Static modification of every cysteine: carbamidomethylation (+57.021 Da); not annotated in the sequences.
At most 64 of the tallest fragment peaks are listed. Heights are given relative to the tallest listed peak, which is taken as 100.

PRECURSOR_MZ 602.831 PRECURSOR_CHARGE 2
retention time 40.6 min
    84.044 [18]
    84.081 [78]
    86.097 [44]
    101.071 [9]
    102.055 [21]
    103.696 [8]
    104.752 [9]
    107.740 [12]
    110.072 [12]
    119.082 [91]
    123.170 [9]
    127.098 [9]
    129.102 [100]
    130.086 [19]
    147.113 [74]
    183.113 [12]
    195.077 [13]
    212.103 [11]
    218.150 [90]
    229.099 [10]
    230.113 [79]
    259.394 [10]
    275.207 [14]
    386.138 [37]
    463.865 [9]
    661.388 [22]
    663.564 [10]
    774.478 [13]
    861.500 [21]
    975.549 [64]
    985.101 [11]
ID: TQNSLSDALKK
Estimated confidence: 99%
Calculated monoisotopic mass: 1203.6459 Da; Bond coverage: 6 of 10; Observed mass: 1203.647 Da
Matched peaks:
ion	m/z
y1-H2O	129.102
b2	230.113
immonium K-NH3	84.081
y1	147.113
y9	975.549
immonium L/I	86.097
y6	661.388
y8	861.500
y1-NH3	130.086
immonium Q-NH3	84.044
y2	275.207
y7	774.478
b2-H2O	212.103
immonium Q	101.071

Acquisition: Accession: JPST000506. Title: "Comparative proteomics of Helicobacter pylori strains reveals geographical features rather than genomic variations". Sample conditions: organism: Helicobacter pylori. Protein digestion was performed with trypsin.